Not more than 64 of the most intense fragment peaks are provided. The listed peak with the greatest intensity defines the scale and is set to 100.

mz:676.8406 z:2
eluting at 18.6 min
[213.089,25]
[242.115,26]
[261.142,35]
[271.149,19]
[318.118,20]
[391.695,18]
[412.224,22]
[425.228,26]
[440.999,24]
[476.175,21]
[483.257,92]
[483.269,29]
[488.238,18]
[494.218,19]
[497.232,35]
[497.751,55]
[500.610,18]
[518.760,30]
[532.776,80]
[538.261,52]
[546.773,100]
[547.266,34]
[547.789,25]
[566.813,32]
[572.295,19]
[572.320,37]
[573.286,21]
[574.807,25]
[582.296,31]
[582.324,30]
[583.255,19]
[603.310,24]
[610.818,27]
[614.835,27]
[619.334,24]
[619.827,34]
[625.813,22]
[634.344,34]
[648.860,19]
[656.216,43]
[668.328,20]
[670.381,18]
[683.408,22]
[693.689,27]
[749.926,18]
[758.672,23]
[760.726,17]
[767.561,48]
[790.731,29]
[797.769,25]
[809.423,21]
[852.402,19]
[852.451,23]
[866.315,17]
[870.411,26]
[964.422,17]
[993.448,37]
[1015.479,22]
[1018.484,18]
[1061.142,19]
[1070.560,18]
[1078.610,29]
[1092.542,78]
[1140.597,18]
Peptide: DPAKAPNSPDVLE, probability 0.99
Modifications: none
Monoisotopic mass: 1351.6620 Da
Explained intensity: 35%
Protein match: Argininosuccinate synthase (Ass1, P16460)
Position in protein: 212-224
Residues the ladder does not order: A3-K4, P6-S8, P9-D10
Peak identities: b2 213.089 | y2 261.142 | b4 412.224 | b5 483.257 | b10-18^2+ 488.238 | b10^2+ 497.232 | b11-17^2+ 538.261 | b11^2+ 546.773 | y5 572.295 | b12^2+ 603.310 | y12-17^2+ 610.818 | y12^2+ 619.334 | precursor-17^2+ 668.328 | y8-18 852.402 | y8 870.411 | b10 993.448 | b11 1092.542 | y11 1140.597

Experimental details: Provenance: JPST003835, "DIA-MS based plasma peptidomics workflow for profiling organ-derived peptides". Sample origin: Mus musculus. Sample details: material: liver; extract: endogenous peptide extract. The analysis was done without digesting the sample with a protease. What were the spectra measured on? timsTOF HT.